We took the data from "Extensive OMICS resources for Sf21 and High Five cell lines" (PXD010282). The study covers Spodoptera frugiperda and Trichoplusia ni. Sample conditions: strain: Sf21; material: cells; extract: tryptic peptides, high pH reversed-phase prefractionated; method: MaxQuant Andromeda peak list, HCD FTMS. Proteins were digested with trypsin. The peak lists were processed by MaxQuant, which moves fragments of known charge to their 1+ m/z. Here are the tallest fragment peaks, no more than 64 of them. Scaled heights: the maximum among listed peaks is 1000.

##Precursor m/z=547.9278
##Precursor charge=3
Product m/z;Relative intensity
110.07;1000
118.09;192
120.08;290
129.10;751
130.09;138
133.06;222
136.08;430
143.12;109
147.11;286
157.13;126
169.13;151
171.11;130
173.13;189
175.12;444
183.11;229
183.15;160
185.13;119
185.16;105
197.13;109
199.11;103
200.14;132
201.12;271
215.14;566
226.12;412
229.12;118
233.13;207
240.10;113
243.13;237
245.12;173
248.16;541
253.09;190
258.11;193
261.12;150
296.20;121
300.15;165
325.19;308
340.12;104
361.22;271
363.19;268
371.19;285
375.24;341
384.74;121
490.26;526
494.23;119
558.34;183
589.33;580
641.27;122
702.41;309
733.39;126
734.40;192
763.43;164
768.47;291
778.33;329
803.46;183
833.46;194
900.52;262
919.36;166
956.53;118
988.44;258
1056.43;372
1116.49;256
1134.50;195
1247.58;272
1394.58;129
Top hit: LEQVHGLMSHDYNV [90%]
Mods: none
Chemical formula: C71H108N20O23S
Precursor error: -0.1 ppm
Cleavages seen: 4 of 13
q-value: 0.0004
Annotated peaks: H immonium 110.07 | a(2)+ 215.14 | Y immonium 136.08 | b(3)+ 371.19 | b(11)+ 1247.58 | b(2)+ 243.13 | y(1)+ 118.09